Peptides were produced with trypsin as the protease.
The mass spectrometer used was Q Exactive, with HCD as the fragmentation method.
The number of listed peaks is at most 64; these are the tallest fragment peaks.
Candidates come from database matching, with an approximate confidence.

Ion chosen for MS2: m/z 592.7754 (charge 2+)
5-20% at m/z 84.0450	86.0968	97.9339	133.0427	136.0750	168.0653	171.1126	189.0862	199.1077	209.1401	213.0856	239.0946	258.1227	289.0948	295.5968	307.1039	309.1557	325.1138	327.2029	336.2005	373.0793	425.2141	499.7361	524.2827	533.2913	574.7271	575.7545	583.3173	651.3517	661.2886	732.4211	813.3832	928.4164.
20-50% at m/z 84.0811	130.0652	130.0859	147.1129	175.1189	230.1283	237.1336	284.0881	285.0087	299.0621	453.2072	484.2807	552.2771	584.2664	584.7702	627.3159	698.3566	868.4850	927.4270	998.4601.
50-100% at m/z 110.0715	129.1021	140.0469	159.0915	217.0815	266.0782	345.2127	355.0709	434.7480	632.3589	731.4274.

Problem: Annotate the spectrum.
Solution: y1 +R = 175.12; y5 = 627.32; y6 +A = 698.36; y7 +D = 813.38; y8 +N = 927.43; y9 +A = 998.46; y9++ = 499.74; b2 +WA = 258.12; a2 = 230.13; precursor-NH3++ = 584.27; SEHV internal = 453.21; immonium E-H2O = 84.05; immonium H = 110.07; immonium W = 159.09; precursor-NH3++ isotope = 584.77

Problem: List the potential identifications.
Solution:
1. WANDASEHVR (almost certain)